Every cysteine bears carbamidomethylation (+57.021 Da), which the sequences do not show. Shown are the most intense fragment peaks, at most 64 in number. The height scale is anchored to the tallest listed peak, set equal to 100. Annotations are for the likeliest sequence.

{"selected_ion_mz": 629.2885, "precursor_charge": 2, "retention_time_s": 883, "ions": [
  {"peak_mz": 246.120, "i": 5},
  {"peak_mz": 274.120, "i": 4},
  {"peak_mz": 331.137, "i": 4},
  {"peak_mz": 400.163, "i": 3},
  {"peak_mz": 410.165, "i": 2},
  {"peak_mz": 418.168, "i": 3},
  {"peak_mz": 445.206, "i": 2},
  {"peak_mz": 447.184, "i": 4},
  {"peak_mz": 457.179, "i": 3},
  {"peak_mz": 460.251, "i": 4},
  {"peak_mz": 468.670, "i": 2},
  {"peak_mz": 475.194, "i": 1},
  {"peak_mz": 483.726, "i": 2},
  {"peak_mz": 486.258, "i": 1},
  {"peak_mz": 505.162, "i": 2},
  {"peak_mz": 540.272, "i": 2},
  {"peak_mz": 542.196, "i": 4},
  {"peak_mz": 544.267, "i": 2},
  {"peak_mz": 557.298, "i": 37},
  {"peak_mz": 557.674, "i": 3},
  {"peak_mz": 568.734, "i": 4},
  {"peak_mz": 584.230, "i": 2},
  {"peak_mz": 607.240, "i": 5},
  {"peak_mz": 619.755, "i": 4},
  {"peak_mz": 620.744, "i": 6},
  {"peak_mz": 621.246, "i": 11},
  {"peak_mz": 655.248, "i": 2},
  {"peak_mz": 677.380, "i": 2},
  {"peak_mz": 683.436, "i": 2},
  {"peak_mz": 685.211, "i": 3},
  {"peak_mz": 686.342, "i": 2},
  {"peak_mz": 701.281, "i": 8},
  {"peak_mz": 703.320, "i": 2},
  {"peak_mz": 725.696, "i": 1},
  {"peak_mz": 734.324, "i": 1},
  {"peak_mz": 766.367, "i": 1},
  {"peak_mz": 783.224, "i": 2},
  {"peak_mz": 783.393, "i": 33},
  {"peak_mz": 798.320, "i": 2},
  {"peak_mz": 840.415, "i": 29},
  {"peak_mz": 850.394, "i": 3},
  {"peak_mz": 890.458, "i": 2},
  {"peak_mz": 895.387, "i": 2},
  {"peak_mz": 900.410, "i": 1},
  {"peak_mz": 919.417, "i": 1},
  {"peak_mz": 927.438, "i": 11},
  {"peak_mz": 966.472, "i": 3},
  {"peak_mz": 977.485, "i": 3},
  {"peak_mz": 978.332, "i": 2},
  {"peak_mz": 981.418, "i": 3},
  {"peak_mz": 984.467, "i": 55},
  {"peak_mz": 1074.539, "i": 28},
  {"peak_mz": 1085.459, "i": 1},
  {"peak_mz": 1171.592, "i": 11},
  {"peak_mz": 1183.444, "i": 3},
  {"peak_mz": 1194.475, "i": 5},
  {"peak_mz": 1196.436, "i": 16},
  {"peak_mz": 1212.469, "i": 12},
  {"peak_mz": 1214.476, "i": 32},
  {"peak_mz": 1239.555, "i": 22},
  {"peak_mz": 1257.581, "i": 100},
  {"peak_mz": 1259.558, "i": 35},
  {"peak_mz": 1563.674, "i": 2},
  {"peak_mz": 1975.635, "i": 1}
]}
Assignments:
| m/z | ion |
|---|---|
| 460.251 | y(4)+ |
| 557.298 | y(5)+ +P |
| 686.342 | y(6)+ +E |
| 783.393 | y(7)+ +P |
| 840.415 | y(8)+ +G |
| 927.438 | y(9)+ +S |
| 984.467 | y(10)+ +G |
| 274.120 | b(2)+ +SW |
| 331.137 | b(3)+ +G |
| 418.168 | b(4)+ +S |
| 475.194 | b(5)+ +G |
| 701.281 | b(7)+ +PE |
| 895.387 | b(9)+ +PP |
| 540.272 | y(5)-NH3+ |
| 766.367 | y(7)-NH3+ |
| 483.726 | y(10)-H2O++ |
| 400.163 | b(4)-H2O+ |
| 457.179 | b(5)-H2O+ |
| 246.120 | a(2)+ |
| 1257.581 | p+ |
Putative peptide: SWGSGPEPPSTR
Certainty: 0.99
Modified residues: none; Explained intensity: 55%; Backbone bonds with an ion: 8 of 11; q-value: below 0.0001; Observed mass: 1256.562 Da; Order taken from the database: S1-W2, S10-R12

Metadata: The sample analysed here came from Periconia digitata. The sample: strain: Y3 (CNCM I-4278); material: mycelium. Enzyme used for proteolysis: trypsin. Spectra from timsTOF Pro.